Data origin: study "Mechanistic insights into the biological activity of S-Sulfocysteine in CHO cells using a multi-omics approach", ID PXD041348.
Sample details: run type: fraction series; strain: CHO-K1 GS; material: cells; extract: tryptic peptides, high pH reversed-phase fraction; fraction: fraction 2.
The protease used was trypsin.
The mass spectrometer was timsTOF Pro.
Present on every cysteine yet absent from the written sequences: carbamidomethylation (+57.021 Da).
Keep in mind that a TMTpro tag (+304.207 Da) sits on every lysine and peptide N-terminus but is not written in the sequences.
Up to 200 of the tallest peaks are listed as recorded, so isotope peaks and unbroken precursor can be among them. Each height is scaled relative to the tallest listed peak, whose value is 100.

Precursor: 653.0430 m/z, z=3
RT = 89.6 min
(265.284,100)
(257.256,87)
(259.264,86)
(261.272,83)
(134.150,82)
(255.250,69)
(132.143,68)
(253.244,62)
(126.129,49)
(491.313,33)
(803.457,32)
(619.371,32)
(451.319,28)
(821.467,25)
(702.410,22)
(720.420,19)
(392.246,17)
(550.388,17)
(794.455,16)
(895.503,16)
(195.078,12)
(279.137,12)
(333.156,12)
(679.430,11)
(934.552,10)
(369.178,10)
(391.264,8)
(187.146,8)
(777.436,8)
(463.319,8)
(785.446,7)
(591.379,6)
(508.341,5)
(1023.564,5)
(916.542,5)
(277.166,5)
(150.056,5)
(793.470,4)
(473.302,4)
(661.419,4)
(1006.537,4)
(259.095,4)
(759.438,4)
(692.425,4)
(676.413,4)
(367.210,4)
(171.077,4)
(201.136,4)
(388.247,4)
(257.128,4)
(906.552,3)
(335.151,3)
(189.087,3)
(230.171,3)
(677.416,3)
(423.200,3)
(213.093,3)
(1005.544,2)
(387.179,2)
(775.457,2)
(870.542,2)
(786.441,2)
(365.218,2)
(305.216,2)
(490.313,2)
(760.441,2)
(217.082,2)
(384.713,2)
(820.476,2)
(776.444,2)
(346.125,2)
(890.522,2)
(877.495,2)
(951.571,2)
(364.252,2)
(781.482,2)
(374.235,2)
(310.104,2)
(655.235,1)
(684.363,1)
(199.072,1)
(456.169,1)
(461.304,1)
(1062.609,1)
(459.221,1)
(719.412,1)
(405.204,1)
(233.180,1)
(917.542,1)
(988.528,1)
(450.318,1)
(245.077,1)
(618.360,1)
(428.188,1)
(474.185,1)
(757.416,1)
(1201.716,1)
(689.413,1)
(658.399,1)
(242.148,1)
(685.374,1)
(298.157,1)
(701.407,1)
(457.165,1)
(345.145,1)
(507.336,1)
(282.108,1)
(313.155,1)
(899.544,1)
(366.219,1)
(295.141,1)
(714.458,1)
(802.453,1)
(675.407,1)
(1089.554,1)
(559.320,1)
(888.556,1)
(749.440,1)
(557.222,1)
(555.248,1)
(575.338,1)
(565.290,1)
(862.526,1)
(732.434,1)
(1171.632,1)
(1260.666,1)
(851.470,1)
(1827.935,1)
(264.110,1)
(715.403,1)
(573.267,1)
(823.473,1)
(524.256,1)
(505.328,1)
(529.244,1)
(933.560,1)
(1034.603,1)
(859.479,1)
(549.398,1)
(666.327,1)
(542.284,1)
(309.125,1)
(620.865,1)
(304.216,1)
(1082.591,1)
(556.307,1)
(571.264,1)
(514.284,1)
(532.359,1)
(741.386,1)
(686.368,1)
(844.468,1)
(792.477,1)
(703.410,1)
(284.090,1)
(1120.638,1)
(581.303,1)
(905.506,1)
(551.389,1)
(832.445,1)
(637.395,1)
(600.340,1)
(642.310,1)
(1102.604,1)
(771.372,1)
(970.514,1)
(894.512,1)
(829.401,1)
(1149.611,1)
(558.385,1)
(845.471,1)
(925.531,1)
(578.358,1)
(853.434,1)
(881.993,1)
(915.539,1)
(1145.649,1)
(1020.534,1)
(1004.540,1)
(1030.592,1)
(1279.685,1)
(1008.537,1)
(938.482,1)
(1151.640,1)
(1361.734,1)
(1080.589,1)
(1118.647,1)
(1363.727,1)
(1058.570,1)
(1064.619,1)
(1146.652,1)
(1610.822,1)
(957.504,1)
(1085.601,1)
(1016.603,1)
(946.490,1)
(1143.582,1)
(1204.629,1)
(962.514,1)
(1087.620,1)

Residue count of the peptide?
Number of residues: 12.

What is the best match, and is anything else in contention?
SVQTTLQTDEVK [secure, 99%]

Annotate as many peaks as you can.
reporter ion	126.129
reporter ion	132.143
reporter ion	134.150
whole tag	305.216
int TDE	346.125
a1	364.252
b1	392.246
y1	451.319
a2	463.319
b2-H2O	473.302
int QTDE	474.185
b2	491.313
y2	550.388
y2+i	551.389
a3	591.379
b3	619.371
y3-H2O	661.419
y3	679.430
a4	692.425
b4-H2O	702.410
b4-H2O+i	703.410
b4	720.420
y4-H2O	776.444
y4-NH3	777.436
a5	793.470
y4	794.455
b5-H2O	803.457
b5	821.467
y5-H2O	877.495
y5	895.503
a6	906.552
b6-H2O	916.542
b6-H2O+i	917.542
b6	934.552
y6-H2O	1005.544
y6-NH3	1006.537
y6	1023.564
b7	1062.609
b8-H2O	1145.649
b8-H2O+i	1146.652
b9-H2O	1260.666

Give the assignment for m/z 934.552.
Identity of m/z 934.552: b6 - the first 6 residues (SVQTTL), charge 1+.

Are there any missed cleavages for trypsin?
No site was missed.

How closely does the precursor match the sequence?
The calculated m/z comes out at 653.0414, for an error of +2.4 ppm.

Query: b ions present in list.
b1, b2, b3, b4, b5, b6 and b7.